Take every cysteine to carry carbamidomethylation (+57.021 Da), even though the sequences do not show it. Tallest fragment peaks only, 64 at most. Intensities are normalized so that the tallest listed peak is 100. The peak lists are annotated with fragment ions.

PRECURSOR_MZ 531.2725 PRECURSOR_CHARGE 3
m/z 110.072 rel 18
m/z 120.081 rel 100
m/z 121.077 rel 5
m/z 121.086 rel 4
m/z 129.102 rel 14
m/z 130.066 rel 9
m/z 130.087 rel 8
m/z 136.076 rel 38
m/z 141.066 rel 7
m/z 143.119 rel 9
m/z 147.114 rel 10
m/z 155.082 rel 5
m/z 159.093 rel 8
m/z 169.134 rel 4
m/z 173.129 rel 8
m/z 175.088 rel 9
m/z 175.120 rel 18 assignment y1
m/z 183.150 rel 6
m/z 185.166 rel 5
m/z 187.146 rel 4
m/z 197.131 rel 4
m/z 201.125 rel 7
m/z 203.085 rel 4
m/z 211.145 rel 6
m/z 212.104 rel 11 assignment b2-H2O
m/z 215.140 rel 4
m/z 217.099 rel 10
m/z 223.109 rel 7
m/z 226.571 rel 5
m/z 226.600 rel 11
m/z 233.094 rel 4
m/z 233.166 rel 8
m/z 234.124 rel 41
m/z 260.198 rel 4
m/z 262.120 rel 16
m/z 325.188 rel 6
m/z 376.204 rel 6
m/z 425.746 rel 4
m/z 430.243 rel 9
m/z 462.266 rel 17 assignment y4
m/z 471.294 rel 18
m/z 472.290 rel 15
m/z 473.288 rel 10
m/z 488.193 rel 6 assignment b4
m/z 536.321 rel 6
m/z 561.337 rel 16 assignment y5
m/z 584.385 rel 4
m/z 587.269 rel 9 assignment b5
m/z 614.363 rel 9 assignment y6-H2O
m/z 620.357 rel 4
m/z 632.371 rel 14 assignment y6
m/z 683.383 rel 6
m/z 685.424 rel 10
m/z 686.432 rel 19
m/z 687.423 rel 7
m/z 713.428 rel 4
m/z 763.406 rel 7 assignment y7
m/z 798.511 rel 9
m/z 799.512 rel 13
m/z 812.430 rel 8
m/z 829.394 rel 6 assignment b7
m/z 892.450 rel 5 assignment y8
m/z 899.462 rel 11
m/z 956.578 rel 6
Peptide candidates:
#1 TQEEVIEMAVSSIR (prob. 99%)
Chemical formula: C66H114N18O25S; Precursor mass error: +2.1 ppm; Bond coverage: 8 of 13; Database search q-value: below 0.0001

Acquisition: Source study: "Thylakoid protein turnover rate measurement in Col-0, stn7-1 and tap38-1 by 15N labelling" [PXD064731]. Sample from Arabidopsis thaliana. The sample: strain: Col-0; genotype: wild type; treatment: 15N metabolic labelling. Proteins were subjected to digestion with trypsin. The mass spectrometer used was Orbitrap Exploris 240, with HCD as the fragmentation method.